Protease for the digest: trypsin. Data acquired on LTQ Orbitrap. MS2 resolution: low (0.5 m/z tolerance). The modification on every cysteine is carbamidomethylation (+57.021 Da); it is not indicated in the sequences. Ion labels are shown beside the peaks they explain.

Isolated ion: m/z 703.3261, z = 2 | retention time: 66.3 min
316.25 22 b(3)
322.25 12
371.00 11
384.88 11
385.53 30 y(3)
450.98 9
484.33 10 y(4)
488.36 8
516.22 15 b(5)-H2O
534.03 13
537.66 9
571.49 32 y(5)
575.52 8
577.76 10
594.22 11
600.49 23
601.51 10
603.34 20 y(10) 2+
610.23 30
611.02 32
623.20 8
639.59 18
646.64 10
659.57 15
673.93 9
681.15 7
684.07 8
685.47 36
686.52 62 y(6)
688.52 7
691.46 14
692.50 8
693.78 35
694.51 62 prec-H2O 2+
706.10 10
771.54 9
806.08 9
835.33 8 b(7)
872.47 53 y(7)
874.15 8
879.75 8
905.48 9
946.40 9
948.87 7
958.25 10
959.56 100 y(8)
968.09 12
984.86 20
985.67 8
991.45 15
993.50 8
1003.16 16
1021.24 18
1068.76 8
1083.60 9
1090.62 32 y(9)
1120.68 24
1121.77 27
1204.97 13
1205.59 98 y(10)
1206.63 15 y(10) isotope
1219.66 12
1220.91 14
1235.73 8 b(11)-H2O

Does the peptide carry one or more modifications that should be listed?
Yep: a heavy SILAC label on K12.

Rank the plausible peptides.
SIDMSWDSVTMK(+6.02), confident, 99%

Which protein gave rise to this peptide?
Poly(U)-binding-splicing factor PUF60 (Puf60, Q3UEB3), residues 162 to 173.

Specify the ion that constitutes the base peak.
m/z 959.56 represents y(8), namely the last 8 residues (SWDSVTMK), charge 1+.